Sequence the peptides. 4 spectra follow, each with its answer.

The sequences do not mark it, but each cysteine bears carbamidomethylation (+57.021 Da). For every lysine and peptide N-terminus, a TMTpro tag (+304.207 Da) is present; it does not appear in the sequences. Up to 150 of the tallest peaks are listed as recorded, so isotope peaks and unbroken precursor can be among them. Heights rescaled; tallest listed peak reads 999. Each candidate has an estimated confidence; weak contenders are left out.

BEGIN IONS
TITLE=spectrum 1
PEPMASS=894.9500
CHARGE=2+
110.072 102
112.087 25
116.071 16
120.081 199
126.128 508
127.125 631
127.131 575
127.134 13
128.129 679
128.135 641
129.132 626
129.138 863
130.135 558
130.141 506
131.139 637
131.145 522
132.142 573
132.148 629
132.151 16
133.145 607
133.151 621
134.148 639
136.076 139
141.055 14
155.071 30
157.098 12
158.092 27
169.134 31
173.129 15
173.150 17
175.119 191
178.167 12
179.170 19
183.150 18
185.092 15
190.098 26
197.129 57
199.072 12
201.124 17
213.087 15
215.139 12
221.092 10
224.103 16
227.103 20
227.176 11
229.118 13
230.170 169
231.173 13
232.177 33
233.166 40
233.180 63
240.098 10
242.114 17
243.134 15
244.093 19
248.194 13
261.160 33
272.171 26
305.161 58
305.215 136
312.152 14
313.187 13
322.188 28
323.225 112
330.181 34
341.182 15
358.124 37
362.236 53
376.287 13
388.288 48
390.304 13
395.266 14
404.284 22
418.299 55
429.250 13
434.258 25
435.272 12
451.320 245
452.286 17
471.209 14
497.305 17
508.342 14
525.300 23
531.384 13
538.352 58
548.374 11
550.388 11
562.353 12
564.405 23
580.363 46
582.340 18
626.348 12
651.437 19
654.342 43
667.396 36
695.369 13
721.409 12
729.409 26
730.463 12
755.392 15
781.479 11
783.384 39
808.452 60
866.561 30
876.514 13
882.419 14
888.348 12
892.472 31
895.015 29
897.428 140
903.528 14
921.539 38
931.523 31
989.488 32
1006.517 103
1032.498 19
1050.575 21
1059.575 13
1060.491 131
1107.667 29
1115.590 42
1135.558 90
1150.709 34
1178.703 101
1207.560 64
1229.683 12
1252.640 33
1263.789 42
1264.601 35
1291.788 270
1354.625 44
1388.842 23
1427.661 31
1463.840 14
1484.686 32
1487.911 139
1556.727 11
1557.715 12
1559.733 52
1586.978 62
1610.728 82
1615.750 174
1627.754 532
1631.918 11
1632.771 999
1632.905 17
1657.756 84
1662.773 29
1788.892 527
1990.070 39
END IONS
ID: GYEENYFFIFR
Posterior probability: 99%
Matched intensity: 70%
Backbone bonds with an ion: 10 of 10
Neutral mass: 1787.885 Da
Residues the ladder does not order: none
Annotated peaks: 175.12 (y1), 322.19 (y2), 435.27 (y3), 582.34 (y4), 729.41 (y5), 892.47 (y6), 1006.52 (y7), 1135.56 (y8), 1264.60 (y9), 1427.66 (y10), 362.24 (b1), 525.30 (b2), 654.34 (b3), 783.38 (b4), 897.43 (b5), 1060.49 (b6), 1207.56 (b7), 1354.63 (b8), 158.09 (y1-NH3), 305.16 (y2-NH3), 989.49 (y7-NH3), 497.31 (a2), 626.35 (a3), 755.39 (a4), 1032.50 (a6), 1788.89 (precursor), 112.09 (Imm-R-NH3), 120.08 (Imm-F), 136.08 (Imm-Y), 305.22 (cleaved tag), 126.13 (reporter), 127.13 (reporter), 127.13 (reporter), 127.13 (reporter), 128.13 (reporter), 128.14 (reporter), 129.13 (reporter), 129.14 (reporter), 130.14 (reporter), 130.14 (reporter), 131.14 (reporter), 131.15 (reporter), 132.14 (reporter), 132.15 (reporter), 132.15 (reporter), 133.15 (reporter), 133.15 (reporter), 134.15 (reporter)

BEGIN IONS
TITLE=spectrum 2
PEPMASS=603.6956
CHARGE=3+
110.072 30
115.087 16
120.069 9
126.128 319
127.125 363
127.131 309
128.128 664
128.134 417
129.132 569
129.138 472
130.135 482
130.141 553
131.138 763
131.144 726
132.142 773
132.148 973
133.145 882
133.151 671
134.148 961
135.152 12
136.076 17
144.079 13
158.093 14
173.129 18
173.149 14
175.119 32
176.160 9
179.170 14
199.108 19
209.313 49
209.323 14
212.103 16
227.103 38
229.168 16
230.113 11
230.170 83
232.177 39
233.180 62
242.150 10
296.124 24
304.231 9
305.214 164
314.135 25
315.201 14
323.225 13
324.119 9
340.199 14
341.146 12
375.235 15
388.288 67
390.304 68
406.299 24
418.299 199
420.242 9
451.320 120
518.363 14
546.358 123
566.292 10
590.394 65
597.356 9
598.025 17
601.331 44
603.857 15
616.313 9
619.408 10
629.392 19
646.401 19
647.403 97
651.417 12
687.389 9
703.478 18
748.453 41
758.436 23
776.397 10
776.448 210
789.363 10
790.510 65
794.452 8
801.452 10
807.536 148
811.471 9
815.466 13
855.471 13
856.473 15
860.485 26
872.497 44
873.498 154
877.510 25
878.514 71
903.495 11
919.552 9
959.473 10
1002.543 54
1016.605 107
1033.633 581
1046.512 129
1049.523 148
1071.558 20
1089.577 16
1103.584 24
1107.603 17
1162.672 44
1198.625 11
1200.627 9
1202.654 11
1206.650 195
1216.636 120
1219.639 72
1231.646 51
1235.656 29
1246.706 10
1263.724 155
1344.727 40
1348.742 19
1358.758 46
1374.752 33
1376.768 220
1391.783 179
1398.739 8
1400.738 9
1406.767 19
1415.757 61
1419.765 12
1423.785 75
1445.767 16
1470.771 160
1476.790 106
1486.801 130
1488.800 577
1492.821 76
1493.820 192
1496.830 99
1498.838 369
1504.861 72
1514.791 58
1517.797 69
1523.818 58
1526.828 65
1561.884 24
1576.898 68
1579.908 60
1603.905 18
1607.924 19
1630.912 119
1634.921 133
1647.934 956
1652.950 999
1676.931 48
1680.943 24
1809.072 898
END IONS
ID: LQTEPESIRK
Posterior probability: 99%
Matched intensity: 67%
Backbone bonds with an ion: 9 of 9
Neutral mass: 1808.065 Da
Residues the ladder does not order: none
Annotated peaks: 451.32 (y1), 807.54 (y4), 1033.63 (y6), 1162.67 (y7), 1263.72 (y8), 1391.78 (y9), 418.30 (b1), 546.36 (b2), 647.40 (b3), 776.45 (b4), 873.50 (b5), 1002.54 (b6), 1089.58 (b7), 1202.65 (b8), 1358.76 (b9), 590.39 (y2-NH3), 703.48 (y3-NH3), 790.51 (y4-NH3), 919.55 (y5-NH3), 1016.61 (y6-NH3), 1246.71 (y8-NH3), 1374.75 (y9-NH3), 687.39 (y9-H2O++), 629.39 (b3-H2O), 758.44 (b4-H2O), 856.47 (b5-NH3), 1071.56 (b7-H2O), 390.30 (a1), 518.36 (a2), 619.41 (a3), 748.45 (a4), 598.03 (precursor-NH3+++), 1809.07 (precursor), 296.12 (internal PES-H2O), 314.14 (internal PES), 305.21 (cleaved tag), 126.13 (reporter), 127.13 (reporter), 127.13 (reporter), 128.13 (reporter), 128.13 (reporter), 129.13 (reporter), 129.14 (reporter), 130.14 (reporter), 130.14 (reporter), 131.14 (reporter), 131.14 (reporter), 132.14 (reporter), 132.15 (reporter), 133.15 (reporter), 133.15 (reporter), 134.15 (reporter), 135.15 (reporter)

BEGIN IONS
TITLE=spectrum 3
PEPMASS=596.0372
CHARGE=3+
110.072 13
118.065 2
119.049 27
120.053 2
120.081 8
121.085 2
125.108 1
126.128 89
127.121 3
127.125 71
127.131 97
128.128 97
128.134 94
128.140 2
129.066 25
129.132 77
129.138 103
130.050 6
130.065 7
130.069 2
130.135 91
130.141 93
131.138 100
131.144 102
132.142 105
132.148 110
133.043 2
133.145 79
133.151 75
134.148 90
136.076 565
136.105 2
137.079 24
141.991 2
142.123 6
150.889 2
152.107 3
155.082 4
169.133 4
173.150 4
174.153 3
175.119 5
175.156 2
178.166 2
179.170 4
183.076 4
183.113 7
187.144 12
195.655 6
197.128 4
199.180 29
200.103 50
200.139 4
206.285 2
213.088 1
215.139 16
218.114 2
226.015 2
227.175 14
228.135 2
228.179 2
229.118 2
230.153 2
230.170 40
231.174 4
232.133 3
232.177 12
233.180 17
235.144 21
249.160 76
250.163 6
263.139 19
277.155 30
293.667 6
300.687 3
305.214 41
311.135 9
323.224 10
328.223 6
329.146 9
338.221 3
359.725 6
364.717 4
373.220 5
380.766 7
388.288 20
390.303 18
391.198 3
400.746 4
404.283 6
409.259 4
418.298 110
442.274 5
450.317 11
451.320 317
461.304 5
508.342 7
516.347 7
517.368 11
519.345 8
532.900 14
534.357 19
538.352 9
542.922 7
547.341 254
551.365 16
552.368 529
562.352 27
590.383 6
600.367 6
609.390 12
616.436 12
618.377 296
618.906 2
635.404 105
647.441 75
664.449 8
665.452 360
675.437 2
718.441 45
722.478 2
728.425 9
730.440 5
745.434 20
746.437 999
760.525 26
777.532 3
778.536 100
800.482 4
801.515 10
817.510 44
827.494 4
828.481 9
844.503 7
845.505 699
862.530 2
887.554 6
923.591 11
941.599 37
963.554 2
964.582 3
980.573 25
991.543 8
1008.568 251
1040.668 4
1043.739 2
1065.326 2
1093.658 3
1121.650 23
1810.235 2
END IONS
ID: IEAQVYILTK
Posterior probability: 99%
Matched intensity: 91%
Backbone bonds with an ion: 9 of 9
Neutral mass: 1785.090 Da
Residues the ladder does not order: none
Annotated peaks: 451.32 (y1), 552.37 (y2), 665.45 (y3), 778.54 (y4), 941.60 (y5), 1040.67 (y6), 418.30 (b1), 547.34 (b2), 618.38 (b3), 746.44 (b4), 845.51 (b5), 1008.57 (b6), 1121.65 (b7), 534.36 (y2-H2O), 647.44 (y3-H2O), 760.53 (y4-H2O), 380.77 (y4-H2O++), 923.59 (y5-H2O), 600.37 (b3-H2O), 728.43 (b4-H2O), 827.49 (b5-H2O), 828.48 (b5-NH3), 991.54 (b6-NH3), 390.30 (a1), 519.35 (a2), 590.38 (a3), 718.44 (a4), 817.51 (a5), 980.57 (a6), 1093.66 (a7), 187.14 (internal LT-CO), 197.13 (internal LT-H2O), 199.18 (internal IL-CO), 200.10 (internal AQ), 200.14 (internal QV-CO), 215.14 (internal LT), 227.18 (internal IL), 228.14 (internal QV), 235.14 (internal VY-CO), 249.16 (internal YI-CO), 263.14 (internal VY), 277.16 (internal YI), 311.14 (internal EAQ-H2O), 328.22 (internal ILT), 329.15 (internal EAQ), 391.20 (internal QVY), 136.08 (Imm-Y), 305.21 (cleaved tag), 126.13 (reporter), 127.12 (reporter), 127.13 (reporter), 127.13 (reporter), 128.13 (reporter), 128.13 (reporter), 128.14 (reporter), 129.13 (reporter), 129.14 (reporter), 130.14 (reporter), 130.14 (reporter), 131.14 (reporter), 131.14 (reporter), 132.14 (reporter), 132.15 (reporter), 133.15 (reporter), 133.15 (reporter), 134.15 (reporter), 137.08 (Imm-Y isotope), 228.18 (internal IL isotope), 250.16 (internal YI-CO isotope)

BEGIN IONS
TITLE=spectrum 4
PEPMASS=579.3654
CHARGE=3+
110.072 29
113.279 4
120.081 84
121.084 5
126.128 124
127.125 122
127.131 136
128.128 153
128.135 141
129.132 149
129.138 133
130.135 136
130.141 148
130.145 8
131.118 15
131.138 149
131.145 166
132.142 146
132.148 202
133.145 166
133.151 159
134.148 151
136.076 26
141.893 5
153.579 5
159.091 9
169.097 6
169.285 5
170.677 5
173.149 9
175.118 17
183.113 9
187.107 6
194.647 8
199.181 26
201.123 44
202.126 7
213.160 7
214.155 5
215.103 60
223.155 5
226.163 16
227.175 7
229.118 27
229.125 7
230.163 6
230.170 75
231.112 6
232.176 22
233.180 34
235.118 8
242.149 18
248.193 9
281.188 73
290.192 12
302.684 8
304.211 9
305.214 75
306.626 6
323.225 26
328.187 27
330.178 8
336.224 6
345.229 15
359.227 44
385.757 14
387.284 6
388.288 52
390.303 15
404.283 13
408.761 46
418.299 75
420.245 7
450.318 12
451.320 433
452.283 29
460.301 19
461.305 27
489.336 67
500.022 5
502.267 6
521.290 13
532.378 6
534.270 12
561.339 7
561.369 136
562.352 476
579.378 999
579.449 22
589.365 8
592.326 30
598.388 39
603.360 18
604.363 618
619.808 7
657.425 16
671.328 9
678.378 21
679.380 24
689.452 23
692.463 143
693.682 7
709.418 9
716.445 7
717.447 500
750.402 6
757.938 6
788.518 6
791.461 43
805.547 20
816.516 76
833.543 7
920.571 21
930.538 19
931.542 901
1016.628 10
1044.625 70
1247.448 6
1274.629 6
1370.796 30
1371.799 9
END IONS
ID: LADIVDIIQK
Posterior probability: 99%
Matched intensity: 74%
Backbone bonds with an ion: 9 of 9
Neutral mass: 1735.074 Da
Residues the ladder does not order: none
Annotated peaks: 451.32 (y1), 226.16 (y1++), 290.19 (y2++), 692.46 (y3), 805.55 (y4), 920.57 (y5), 418.30 (b1), 489.34 (b2), 604.36 (b3), 717.45 (b4), 816.52 (b5), 931.54 (b6), 1044.63 (b7), 561.37 (y2-H2O), 562.35 (y2-NH3), 788.52 (y4-NH3), 390.30 (a1), 689.45 (a4), 1016.63 (a7), 187.11 (internal VD-CO), 199.18 (internal II-CO), 201.12 (internal DI-CO), 213.16 (internal IV), 214.16 (internal IQ-CO), 215.10 (internal VD), 227.18 (internal II), 229.12 (internal DI), 242.15 (internal IQ), 328.19 (internal DIV), 305.21 (cleaved tag), 126.13 (reporter), 127.13 (reporter), 127.13 (reporter), 128.13 (reporter), 128.14 (reporter), 129.13 (reporter), 129.14 (reporter), 130.14 (reporter), 130.14 (reporter), 130.15 (reporter), 131.14 (reporter), 131.15 (reporter), 132.14 (reporter), 132.15 (reporter), 133.15 (reporter), 133.15 (reporter), 134.15 (reporter), 202.13 (internal DI-CO isotope)

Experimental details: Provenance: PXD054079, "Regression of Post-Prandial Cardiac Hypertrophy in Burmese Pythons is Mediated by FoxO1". The sample is from Python bivittatus. Digested with trypsin. MS/MS acquired on Q Exactive HF-X. Fragment m/z values are singly charged equivalents where a charge could be assigned, and as recorded otherwise.